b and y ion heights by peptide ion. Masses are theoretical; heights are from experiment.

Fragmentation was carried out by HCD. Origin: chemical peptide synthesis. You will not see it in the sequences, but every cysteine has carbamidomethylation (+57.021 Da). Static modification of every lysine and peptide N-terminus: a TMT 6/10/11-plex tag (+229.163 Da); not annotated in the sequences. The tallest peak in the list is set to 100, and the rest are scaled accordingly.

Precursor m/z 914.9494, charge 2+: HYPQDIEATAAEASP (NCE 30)
116.071 14 y1
203.103 16 y2
274.140 5 y3
367.229 11 b1
530.292 39 b2
556.782 80 b7++
592.301 100 b8++
642.825 61 b9++
678.343 52 b10++
713.862 68 b11++
755.404 9 b4
778.383 75 b12++
813.902 18 b13++
857.418 14 b14++
870.431 25 b5
983.515 27 b6
1112.557 25 b7
1183.594 20 b8
1284.642 9 b9
1355.679 14 b10
1426.716 11 b11
1555.759 5 b12

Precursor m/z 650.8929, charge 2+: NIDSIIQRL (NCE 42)
132.102 4 y1
288.203 12 y2
344.213 68 b1
416.262 15 y3
457.297 21 b2
529.346 11 y4
572.324 90 b3
585.346 9 b8++
659.356 100 b4
729.462 71 y6
772.440 69 b5
844.489 18 y7
885.524 21 b6
957.573 8 y8
1013.583 9 b7

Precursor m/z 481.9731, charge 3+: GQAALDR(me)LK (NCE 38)
287.192 7 b1
330.242 100 y3++
376.276 66 y1
415.250 24 b2
478.280 16 b7++
479.816 6 y6++
486.287 47 b3
489.360 70 y2
515.335 9 y7++
557.324 68 b4
579.364 11 y8++
670.409 21 b5
785.435 52 b6

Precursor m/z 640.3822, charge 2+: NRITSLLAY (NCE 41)
182.081 81 y1
253.118 26 y2
344.213 7 b1
357.727 9 b4++
401.243 85 b5++
457.785 100 b6++
514.327 65 b7++
549.845 15 b8++
613.398 2 b3
714.446 8 b4
801.478 55 b5
914.562 75 b6
936.551 3 y8
1027.646 21 b7
1098.683 3 b8

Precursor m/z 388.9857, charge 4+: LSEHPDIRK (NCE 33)
286.518 4 y5+++
323.234 100 y3++
332.205 1 y6+++
348.698 5 b4++
376.276 9 y1
380.748 5 y4++
429.274 34 y5++
430.286 8 b2
454.737 12 b6++
497.803 4 y6++
559.329 6 b3
562.325 1 y7++
696.388 4 b4